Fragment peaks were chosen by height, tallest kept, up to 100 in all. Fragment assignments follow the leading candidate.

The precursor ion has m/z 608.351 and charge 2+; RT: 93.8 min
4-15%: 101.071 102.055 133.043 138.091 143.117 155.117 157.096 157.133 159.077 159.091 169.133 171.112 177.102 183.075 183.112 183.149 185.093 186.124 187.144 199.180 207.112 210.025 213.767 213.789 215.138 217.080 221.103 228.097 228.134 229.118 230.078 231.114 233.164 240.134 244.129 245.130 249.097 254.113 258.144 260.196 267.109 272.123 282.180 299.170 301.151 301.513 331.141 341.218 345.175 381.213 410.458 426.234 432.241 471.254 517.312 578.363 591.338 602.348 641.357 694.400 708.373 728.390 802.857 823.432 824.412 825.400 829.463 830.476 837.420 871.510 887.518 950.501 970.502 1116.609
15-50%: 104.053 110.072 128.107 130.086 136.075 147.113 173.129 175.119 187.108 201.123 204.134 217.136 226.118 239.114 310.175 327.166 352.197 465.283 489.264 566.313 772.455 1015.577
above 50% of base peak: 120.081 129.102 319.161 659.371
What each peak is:
129.102,y1-18
319.161,y3
659.371,y7
173.129,a2
772.455,y8
201.123,b2
147.113,y1
489.264,y5
1015.577,y11
130.086,y1-17
327.166,b4-18
204.134,y2
187.108,y2-17
226.118,internal-GSV-18
240.134,b3-18
183.112,b2-18
345.175,b4
602.348,y6
244.129,internal-GSV
432.241,y4
871.510,y9
186.124,y2-18
341.218,internal-LGLG
1116.609,y12
228.134,internal-GLG
258.144,b3
301.151,y3-18
426.234,b5-18
Suggested sequence: VTGSVLGLGIN[Deamidated]GK
Confidence in the match: almost certain, 99%
Elemental formula: C53H94N14O18
Explained intensity: 41%
Bond coverage: 12 of 12
Residues the ladder does not order: none

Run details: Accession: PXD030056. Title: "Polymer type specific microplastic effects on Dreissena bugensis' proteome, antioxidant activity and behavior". Derived from Dreissena rostriformis bugensis. The proteins underwent trypsin digestion. The instrument used was Q Exactive HF-X.